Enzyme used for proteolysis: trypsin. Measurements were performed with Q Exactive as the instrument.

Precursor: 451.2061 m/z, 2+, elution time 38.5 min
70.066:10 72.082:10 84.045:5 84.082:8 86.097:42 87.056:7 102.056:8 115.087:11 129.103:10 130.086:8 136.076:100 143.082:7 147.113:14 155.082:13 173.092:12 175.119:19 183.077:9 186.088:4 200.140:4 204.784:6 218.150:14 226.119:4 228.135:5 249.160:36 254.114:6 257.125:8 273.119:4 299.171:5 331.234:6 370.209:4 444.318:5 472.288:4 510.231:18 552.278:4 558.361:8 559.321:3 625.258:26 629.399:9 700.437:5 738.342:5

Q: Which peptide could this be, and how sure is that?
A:
  YLDGYDR (strong)

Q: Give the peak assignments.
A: 86.097 (imm L/I), 136.076 (imm Y), 175.119 (y1), 249.160 (a2), 273.119 (y2-NH3), 510.231 (y4), 625.258 (y5), 738.342 (y6)

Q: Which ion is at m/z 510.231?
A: For m/z 510.231, the assignment is y4: the last 4 residues (GYDR), charge 1+.